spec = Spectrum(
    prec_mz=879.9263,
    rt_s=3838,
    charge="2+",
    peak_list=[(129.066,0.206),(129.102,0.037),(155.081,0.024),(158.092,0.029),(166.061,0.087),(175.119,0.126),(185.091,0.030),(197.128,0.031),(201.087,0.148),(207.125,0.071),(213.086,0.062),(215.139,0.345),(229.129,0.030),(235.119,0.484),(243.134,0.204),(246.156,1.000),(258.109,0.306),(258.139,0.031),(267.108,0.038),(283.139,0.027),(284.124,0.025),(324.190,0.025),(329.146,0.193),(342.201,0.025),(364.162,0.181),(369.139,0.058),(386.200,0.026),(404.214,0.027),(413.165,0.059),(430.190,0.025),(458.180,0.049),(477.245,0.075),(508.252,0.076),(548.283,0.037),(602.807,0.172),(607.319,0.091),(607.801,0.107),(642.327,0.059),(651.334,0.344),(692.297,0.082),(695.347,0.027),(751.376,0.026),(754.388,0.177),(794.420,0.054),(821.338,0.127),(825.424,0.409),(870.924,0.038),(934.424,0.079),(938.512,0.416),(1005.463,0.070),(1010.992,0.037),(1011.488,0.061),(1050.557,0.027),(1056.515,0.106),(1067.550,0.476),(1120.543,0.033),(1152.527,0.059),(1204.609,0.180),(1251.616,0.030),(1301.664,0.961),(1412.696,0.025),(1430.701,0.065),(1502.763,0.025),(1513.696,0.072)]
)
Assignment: GAEAEPHEIAFVFDAR
Probability: 99%
Modifications: none
Monoisotopic mass: 1757.8373 Da
Bond coverage: 13 of 15
Protein: Galectin (DPMN_087445, A0A9D4KU84)
Position in protein: 44-59
Protein's organism: Dreissena polymorpha
Termini: one end was not made by the enzyme
Order taken from the database: G1-A2, F13-D14
Interpreted peaks:
  175.119 y1+
  246.156 y2+
  508.252 y4+
  607.319 y5+
  754.388 y6+
  825.424 y7+
  938.512 y8+
  1067.550 y9+
  1204.609 y10+
  602.807 y10++
  1301.664 y11+
  651.334 y11++
  1430.701 y12+
  751.376 y13++
  129.066 b2+
  258.109 b3+
  329.146 b4+
  692.297 b7+
  821.338 b8+
  934.424 b9+
  1005.463 b10+
  1152.527 b11+
  1513.696 b14+
  158.092 y1-NH3+
  229.129 y2-NH3+
  642.327 y11-H2O++
  1412.696 y12-H2O+
  870.924 precursor-H2O++
  201.087 internal AE
  207.125 internal PH-CO
  215.139 internal EI-CO
  235.119 internal PH
  243.134 internal EI
  267.108 internal HE
  364.162 internal EPH
  477.245 internal PHEI
  548.283 internal PHEIA
  695.347 internal PHEIAF

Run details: Taxon: Dreissena polymorpha. Enzymatic digestion was performed using trypsin. Analysis was carried out on Q Exactive HF.